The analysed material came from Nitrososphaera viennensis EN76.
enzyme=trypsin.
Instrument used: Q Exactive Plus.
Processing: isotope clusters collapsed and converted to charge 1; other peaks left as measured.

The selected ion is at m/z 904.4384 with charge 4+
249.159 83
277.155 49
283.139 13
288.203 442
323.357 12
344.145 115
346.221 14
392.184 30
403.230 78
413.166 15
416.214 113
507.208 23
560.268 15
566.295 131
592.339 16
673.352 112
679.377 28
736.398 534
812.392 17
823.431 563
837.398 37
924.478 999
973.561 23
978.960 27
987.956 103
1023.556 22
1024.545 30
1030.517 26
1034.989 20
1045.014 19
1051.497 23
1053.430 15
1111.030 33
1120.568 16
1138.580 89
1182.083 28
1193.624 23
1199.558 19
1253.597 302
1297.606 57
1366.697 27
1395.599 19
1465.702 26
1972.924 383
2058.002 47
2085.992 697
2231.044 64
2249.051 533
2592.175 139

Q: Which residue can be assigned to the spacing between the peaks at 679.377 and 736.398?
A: The residue mass of glycine (G) is 57.021, which matches the gap of 57.021.

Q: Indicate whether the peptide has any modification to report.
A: No, there is none to report.

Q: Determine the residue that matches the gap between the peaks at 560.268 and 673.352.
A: Subtraction gives 113.084, which matches the residue mass of leucine or isoleucine (L/I) (113.084).

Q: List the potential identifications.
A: KATDGSLPANELMHGTFSDLYIDDVTSGLYDLR [almost certain, 99%]

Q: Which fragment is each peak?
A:
249.16	int(LY-28)
277.16	int(LY)
283.14	int(PAN)
288.20	y2
344.15	int(IDD)
392.18	int(DLY)
403.23	y3
416.21	b4
507.21	int(YIDD)
560.27	b6
566.30	y4
673.35	b7
679.38	y5
736.40	y6
812.39	b16^2+
823.43	y7
924.48	y8
1023.56	y9
1034.99	b20-17^2+
1120.57	y10-18
1138.58	y10
1253.60	y11
1366.70	y12
1465.70	b14
1972.92	b19
2058.00	a20
2085.99	b20
2231.04	b21-18
2249.05	b21
2592.18	b24

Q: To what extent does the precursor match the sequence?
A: The calculated m/z equals 904.4384; accordingly, the error equals 0.0 ppm.

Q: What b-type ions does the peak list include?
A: b4, b6, b7, b14, b16, b19, b20, b21 and b24.

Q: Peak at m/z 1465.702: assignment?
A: The m/z 1465.702 peak is b14, meaning the first 14 residues (KATDGSLPANELMH), charge 1+.

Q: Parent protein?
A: UDP-N-acetyl-D-mannosamine dehydrogenase (NVIE_007590, A0A060HHE4), residues 236 to 268.